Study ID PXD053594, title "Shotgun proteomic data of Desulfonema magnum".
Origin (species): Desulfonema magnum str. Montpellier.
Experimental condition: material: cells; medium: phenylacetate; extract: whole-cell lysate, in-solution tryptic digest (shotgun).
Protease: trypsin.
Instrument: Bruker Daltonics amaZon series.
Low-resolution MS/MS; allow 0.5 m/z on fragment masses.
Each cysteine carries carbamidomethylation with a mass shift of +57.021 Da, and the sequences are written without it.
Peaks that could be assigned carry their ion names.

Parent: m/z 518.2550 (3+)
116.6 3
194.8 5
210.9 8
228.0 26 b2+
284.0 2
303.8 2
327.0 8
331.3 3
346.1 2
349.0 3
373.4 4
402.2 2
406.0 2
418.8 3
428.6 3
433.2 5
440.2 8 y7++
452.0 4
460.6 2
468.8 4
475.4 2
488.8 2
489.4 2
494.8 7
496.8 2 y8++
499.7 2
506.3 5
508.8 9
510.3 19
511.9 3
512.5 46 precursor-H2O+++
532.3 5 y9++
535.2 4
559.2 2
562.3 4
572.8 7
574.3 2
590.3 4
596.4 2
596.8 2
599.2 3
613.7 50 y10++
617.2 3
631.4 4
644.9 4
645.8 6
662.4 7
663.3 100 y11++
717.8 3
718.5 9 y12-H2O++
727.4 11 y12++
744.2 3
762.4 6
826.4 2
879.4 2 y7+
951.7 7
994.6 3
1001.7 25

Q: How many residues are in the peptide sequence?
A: Residues: 13.

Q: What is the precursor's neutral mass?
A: Using (m/z − 1.00728) × 3, the mass is 1551.743 Da.

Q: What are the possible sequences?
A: VQVYALSTCSHCK
Confidence: 0.99
Also possible: none found

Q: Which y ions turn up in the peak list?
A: y7, y8, y9, y10, y11 and y12.